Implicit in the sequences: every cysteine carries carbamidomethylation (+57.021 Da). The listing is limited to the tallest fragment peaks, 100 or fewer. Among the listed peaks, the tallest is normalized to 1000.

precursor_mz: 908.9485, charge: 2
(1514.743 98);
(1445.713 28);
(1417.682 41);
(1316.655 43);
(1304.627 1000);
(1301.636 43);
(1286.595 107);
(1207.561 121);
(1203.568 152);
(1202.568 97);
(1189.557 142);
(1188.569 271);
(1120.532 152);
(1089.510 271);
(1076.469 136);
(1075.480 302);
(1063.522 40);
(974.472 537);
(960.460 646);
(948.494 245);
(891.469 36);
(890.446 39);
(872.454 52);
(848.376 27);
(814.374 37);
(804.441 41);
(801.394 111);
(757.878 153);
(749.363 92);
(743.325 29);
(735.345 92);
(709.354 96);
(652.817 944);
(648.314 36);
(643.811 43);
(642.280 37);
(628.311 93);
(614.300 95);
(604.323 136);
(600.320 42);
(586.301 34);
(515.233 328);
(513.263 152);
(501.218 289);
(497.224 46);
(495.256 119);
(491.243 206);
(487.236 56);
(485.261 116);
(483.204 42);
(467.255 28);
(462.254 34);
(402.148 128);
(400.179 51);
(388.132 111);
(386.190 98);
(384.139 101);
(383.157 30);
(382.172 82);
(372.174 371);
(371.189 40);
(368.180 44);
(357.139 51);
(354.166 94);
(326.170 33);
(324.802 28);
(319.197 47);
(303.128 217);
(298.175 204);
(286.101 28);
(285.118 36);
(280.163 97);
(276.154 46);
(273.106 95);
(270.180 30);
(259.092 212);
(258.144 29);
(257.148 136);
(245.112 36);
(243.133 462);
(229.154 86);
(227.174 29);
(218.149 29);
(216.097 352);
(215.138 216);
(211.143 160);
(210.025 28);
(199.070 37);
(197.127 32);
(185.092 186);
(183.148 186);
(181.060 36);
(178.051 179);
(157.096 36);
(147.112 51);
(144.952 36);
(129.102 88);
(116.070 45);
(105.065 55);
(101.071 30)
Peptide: SQSPLPSGN(deam)GSSIISQEK (prob. 99%)
Mods: deamidation on N9 | Elemental formula: C75H125N21O31 | Error: -1.4 ppm | Backbone bonds with an ion: 14 of 17 | Source protein: Bifunctional purine synthesis protein purC/E (purC/E, Q54QE4) | Residues: 591-608 | Observed mass: 1815.882 Da | Residues the ladder does not order: S1-Q2, S12-I13, S15-Q16
Annotated peaks: [(101.071, "Q immonium"), (129.102, "y1-H2O"), (147.112, "y1"), (199.070, "b2-NH3"), (216.097, "b2"), (258.144, "y2-H2O"), (276.154, "y2"), (280.163, "internal SPL-H2O"), (285.118, "b3-H2O"), (286.101, "b3-NH3"), (298.175, "internal SPL"), (303.128, "b3"), (357.139, "internal PSGN(deam)"), (382.172, "b4-H2O"), (383.157, "b4-NH3"), (400.179, "b4"), (491.243, "y4"), (495.256, "b5-H2O"), (513.263, "b5"), (604.323, "y5"), (643.811, "y13-H2O^2+"), (652.817, "y13^2+"), (709.354, "y14^2+"), (749.363, "y15-NH3^2+"), (757.878, "y15^2+"), (801.394, "y16^2+"), (804.441, "y7"), (891.469, "y8"), (948.494, "y9"), (1063.522, "y10"), (1120.532, "y11"), (1189.557, "y12-H2O"), (1207.561, "y12"), (1286.595, "y13-H2O"), (1304.627, "y13"), (1417.682, "y14"), (1514.743, "y15")]

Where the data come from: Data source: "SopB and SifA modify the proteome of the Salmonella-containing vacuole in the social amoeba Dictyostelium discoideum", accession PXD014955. Organisms in this study: Dictyostelium discoideum and Salmonella enterica subsp. enterica serovar Typhimurium str. 14028S. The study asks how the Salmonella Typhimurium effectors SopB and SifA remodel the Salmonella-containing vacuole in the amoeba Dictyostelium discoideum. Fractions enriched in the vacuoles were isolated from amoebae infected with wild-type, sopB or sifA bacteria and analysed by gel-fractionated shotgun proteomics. Digestion enzyme: trypsin. Precursors were fragmented using HCD; instrument: Q Exactive.